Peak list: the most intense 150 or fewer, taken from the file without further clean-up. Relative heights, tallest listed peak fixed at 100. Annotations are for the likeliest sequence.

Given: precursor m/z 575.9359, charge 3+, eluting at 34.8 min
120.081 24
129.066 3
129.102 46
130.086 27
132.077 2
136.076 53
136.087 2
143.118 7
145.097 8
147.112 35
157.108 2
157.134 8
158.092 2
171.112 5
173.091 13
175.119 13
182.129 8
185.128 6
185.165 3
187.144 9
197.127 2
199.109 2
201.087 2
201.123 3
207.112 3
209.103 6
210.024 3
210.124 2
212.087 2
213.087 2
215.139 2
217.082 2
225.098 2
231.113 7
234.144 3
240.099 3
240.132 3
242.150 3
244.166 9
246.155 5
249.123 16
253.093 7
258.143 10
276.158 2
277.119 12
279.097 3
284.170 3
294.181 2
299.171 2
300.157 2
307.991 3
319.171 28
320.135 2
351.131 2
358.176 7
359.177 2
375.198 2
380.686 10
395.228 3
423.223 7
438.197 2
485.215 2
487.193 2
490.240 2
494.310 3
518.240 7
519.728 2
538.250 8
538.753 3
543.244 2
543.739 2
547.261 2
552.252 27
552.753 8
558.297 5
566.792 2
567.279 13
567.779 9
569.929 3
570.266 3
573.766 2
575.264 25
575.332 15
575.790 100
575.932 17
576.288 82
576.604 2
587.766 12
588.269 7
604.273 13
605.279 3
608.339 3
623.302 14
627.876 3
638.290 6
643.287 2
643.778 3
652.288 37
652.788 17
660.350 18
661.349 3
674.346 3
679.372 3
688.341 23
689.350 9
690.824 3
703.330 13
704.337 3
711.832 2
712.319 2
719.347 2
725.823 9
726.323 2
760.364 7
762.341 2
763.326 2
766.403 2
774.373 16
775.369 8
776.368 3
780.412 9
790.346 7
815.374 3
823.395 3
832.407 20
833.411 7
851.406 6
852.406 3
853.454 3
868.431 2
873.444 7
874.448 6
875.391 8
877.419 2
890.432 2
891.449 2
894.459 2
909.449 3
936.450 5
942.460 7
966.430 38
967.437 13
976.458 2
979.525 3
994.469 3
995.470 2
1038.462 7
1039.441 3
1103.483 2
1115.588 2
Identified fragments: Imm-Y 136.076, y1-18 129.102, b8 966.430, b11^2+ 652.288, y1 147.112, b9^2+ 552.252, y1-17 130.086, Imm-F 120.081, b6 688.341, a6 660.350, precursor^3+ 575.932, b11^2+ M+1 652.788, int EF-28 249.123, y5 623.302, int AE-28 173.091, b8 M+1 967.437, int EF 277.119, b10^2+ 587.766, y2-18 258.143, y6^2+ 380.686, b12^2+ 725.823, b6 M+1 689.350, y7 875.391, b9^2+ M+1 552.753, y6 760.364, b13^2+ 790.346, int GI-28 143.118, int DH 253.093, b4 518.240, y8 1038.462, y3 423.223, b10^2+ M+1 588.269, int HA 209.103, b7 851.406, int GI 171.112, int YD 279.097, b11-17^2+ 643.778, precursor-18^3+ 569.929, a6 M+1 661.349, b7 M+1 852.406, precursor-18^3+ M+1 570.266, y7^2+ 438.197, int AE 201.087, int EGI 300.157, b9-17^2+ 543.739, int HAEF 485.215, b12^2+ M+1 726.323, b11-18^2+ 643.287, a4 490.240, b9 1103.483, int YDHA 487.193, y2 276.158, y8^2+ 519.728, b9-18^2+ 543.244, int DH-28 225.098
Candidates:
1) RMTEGIYDHAEFEK [firm]
Mods: none | Calculated monoisotopic mass: 1724.7828 Da | Backbone bonds with an ion: 9 of 13 | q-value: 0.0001 | Residues whose order the peaks leave open: R1-E4, G5-I6

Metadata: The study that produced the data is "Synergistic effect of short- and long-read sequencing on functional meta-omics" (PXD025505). Experimental condition: organism: human gut metagenome; material: feces; clinical group: healthy; extract: protein fraction from sequential DNA/RNA/protein extraction, in-gel tryptic digest. Cleavage enzyme: trypsin. Recorded on Q Exactive HF.